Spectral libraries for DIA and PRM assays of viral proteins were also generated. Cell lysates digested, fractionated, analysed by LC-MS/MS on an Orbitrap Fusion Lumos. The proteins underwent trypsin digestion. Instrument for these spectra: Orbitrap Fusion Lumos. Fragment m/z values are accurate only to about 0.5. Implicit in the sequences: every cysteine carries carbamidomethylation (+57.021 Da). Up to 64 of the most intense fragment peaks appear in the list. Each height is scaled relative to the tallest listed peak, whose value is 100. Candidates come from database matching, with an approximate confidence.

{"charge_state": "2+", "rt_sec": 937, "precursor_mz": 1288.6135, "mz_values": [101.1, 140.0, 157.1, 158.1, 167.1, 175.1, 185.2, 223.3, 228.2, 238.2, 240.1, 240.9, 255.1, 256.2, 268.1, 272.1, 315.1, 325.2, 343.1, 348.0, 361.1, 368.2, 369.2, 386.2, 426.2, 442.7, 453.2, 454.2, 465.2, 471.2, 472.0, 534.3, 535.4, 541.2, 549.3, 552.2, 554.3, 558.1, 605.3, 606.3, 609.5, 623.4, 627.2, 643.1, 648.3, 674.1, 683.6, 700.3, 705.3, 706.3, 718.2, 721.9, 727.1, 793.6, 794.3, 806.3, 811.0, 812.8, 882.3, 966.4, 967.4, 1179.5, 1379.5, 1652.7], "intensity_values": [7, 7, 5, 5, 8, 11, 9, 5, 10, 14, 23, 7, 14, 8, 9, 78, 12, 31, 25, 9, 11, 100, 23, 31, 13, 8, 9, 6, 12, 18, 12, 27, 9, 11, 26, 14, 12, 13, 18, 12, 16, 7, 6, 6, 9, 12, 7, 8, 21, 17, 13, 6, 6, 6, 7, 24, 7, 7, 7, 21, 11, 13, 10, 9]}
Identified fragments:
* 175.1 = y1
* 272.1 = y2
* 386.2 = y3
* 549.3 = y4
* 648.3 = y5
* 705.3 = y6
* 806.3 = y7
* 966.4 = y8
* 240.1 = b2
* 465.2 = b4
* 552.2 = b5
* 623.4 = b6
* 157.1 = y1-H2O
* 158.1 = y1-NH3
* 255.1 = y2-NH3
* 534.3 = b5-H2O
* 605.3 = b6-H2O
* 368.2 = b3 or y3-H2O
* 535.4 = b5-H2O iso1
* 967.4 = y8 iso1
Assignment: (pyro)-QQQPSASQSCISILVCTGVYNPR
Certainty: 99%
Modifications: cyclisation to pyroglutamate on the N-terminus
Elemental formula: C108H174N32O37S2
Calculated mass: 2575.2159 Da
Precursor mass error: -1.3 ppm
Matched intensity: 50%
Cleavages seen: 12 of 22
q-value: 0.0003